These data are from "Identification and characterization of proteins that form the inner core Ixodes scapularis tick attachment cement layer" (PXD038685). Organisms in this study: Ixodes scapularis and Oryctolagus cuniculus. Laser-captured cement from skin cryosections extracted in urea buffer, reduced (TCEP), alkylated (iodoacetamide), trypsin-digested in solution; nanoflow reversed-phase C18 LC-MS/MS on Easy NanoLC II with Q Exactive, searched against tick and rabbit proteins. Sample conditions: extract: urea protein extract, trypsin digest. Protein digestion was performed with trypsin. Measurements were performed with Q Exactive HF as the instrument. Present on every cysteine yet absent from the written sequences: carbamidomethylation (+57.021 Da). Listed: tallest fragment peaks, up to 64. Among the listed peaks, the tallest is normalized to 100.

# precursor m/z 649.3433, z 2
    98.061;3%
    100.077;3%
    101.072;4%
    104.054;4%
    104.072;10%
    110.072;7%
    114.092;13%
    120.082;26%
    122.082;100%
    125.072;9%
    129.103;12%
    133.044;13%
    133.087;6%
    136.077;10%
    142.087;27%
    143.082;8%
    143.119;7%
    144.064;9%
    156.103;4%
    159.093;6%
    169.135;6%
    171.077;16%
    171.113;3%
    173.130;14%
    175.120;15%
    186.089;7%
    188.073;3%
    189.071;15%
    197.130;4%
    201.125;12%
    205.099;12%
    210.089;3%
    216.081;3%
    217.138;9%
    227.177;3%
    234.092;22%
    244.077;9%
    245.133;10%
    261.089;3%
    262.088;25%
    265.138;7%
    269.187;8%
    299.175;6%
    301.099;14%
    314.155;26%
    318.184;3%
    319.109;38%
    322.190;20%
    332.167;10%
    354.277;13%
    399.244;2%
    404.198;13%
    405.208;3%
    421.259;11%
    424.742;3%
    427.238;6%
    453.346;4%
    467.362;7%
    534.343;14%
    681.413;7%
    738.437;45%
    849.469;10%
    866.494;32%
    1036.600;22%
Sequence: CTGLQGFLVFR - 99%
Chemical formula: C59H92N16O15S
Monoisotopic mass: 1296.6649 Da
Mass error: +5.5 ppm
Explained intensity: 46%
Bonds covered: 9 of 10
Protein's organism: Ixodes scapularis
Precursor neutral mass: 1296.672 Da
Order not fixed by the main ion series: C1-T2
Fragment matches:
    98.061;3% = n/a
    100.077;3% = n/a
    101.072;4% = Q immonium
    104.054;4% = n/a
    104.072;10% = n/a
    110.072;7% = n/a
    114.092;13% = n/a
    120.082;26% = F immonium
    122.082;100% = n/a
    125.072;9% = n/a
    129.103;12% = n/a
    133.044;13% = a1
    133.087;6% = n/a
    136.077;10% = n/a
    142.087;27% = n/a
    143.082;8% = n/a
    143.119;7% = internal-GL-CO
    144.064;9% = n/a
    156.103;4% = n/a
    159.093;6% = n/a
    169.135;6% = n/a
    171.077;16% = n/a
    171.113;3% = internal-GL
    173.130;14% = n/a
    175.120;15% = y1
    186.089;7% = internal-QG
    188.073;3% = n/a
    189.071;15% = n/a
    197.130;4% = n/a
    201.125;12% = n/a
    205.099;12% = internal-GF
    210.089;3% = n/a
    216.081;3% = n/a
    217.138;9% = n/a
    227.177;3% = n/a
    234.092;22% = a2
    244.077;9% = b2-H2O
    245.133;10% = n/a
    261.089;3% = n/a
    262.088;25% = b2
    265.138;7% = n/a
    269.187;8% = n/a
    299.175;6% = internal-GLQ
    301.099;14% = b3-H2O
    314.155;26% = n/a
    318.184;3% = internal-GFL
    319.109;38% = b3
    322.190;20% = y2
    332.167;10% = n/a
    354.277;13% = n/a
    399.244;2% = n/a
    404.198;13% = n/a
    405.208;3% = n/a
    421.259;11% = y3
    424.742;3% = n/a
    427.238;6% = n/a
    453.346;4% = n/a
    467.362;7% = n/a
    534.343;14% = y4
    681.413;7% = y5
    738.437;45% = y6
    849.469;10% = y7-NH3
    866.494;32% = y7
    1036.600;22% = y9